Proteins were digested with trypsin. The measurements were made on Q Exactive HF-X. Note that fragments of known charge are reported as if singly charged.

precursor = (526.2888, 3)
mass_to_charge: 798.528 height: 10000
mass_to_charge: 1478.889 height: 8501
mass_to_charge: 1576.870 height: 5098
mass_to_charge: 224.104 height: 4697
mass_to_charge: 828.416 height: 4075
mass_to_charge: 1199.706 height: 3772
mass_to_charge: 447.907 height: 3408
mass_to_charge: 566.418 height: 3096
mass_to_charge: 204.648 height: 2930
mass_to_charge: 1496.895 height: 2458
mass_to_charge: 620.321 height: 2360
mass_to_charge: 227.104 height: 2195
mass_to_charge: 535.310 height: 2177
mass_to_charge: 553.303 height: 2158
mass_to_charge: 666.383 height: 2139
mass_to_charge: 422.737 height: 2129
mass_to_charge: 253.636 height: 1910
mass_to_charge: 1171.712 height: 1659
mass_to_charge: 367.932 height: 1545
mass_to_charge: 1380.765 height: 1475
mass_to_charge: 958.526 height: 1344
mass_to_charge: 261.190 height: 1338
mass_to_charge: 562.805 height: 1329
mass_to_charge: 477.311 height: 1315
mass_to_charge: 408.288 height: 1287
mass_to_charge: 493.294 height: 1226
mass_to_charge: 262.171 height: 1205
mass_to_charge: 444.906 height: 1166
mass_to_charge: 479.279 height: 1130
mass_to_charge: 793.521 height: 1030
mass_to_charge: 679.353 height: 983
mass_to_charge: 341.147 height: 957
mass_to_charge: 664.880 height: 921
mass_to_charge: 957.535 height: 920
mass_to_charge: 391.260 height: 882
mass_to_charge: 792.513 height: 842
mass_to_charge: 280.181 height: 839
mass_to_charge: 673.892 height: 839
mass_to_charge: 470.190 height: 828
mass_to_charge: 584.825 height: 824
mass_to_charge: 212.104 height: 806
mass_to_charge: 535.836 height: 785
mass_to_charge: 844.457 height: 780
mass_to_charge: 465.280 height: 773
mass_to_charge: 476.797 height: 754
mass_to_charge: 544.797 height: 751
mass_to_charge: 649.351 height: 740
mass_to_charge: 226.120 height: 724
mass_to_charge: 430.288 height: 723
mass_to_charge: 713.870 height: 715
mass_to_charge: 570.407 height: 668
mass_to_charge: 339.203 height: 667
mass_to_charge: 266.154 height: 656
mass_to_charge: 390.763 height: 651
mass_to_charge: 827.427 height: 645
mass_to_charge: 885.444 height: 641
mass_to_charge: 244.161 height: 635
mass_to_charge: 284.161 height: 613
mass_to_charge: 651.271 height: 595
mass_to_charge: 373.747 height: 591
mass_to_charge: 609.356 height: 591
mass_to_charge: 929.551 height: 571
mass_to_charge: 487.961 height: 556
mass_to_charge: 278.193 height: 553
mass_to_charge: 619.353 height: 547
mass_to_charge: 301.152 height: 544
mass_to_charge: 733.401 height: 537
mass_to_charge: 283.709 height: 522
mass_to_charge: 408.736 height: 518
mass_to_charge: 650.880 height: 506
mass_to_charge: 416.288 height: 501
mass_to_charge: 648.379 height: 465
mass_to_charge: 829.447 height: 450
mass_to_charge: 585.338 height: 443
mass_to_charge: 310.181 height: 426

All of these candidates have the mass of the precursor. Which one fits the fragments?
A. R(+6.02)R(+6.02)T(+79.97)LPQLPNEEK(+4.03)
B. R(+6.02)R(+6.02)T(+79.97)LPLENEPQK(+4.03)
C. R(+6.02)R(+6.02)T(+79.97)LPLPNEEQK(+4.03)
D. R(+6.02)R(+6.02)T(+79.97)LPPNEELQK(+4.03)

Candidate A, R(+6.02)R(+6.02)T(+79.97)LPQLPNEEK(+4.03).

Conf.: 0.99
Assigned peaks: 204.648 b3-H3PO4 2+; 253.636 b3 2+; 261.190 b4-H3PO4 2+; 262.171 y2-H2O; 280.181 y2; 310.181 b4 2+; 339.203 internal LPQ; 341.147 internal PNE; 373.747 b6-H3PO4 2+; 408.288 b3-H3PO4; 422.737 b6 2+; 430.288 b7-H3PO4 2+; 470.190 internal PNEE; 479.279 b7 2+; 535.836 b9-H3PO4 2+; 584.825 b9 2+; 619.353 b4; 620.321 y5; 649.351 b10 2+; 664.880 b11-H3PO4 2+; 713.870 b11 2+; 733.401 y6; 827.427 b6-NH3; 844.457 b6; 929.551 a7; 957.535 b7; 958.526 y8; 1199.706 b10-H3PO4; 1576.870 precursor